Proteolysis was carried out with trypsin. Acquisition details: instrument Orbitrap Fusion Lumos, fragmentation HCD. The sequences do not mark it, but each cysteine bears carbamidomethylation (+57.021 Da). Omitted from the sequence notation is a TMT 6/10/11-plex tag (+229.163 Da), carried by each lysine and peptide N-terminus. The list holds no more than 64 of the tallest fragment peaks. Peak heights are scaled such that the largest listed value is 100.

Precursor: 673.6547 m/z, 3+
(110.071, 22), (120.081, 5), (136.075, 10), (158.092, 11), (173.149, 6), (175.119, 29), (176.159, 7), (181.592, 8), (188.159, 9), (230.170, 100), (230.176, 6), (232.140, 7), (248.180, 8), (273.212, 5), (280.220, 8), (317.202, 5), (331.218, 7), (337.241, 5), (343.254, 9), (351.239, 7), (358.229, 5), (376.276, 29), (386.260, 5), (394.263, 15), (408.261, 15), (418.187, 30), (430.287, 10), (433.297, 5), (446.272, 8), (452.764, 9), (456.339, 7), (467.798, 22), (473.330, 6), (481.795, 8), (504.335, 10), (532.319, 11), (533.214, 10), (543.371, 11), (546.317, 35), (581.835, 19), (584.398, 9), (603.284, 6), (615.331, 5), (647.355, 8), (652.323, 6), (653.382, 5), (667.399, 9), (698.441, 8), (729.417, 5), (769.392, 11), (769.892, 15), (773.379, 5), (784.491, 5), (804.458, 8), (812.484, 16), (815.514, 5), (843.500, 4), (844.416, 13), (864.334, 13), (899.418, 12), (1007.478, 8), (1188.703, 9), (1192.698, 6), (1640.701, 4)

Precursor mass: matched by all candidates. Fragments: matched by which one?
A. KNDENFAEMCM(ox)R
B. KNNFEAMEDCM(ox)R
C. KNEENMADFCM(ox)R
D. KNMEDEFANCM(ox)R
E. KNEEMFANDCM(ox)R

B (KNNFEAMEDCM(ox)R).

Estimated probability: 0.95
Interpreted peaks:
120.081 immonium F
158.092 y1-NH3
175.119 y1
230.170 cleaved tag
351.239 b2²⁺
408.261 b3²⁺
418.187 y3-CH4SO
481.795 b4²⁺
533.214 y4-CH4SO
546.317 b5²⁺
581.835 b6²⁺
647.355 b7²⁺
652.323 prec-CH4SO³⁺
769.392 b9²⁺
769.892 b9²⁺ 13C
815.514 b3
864.334 y7-CH4SO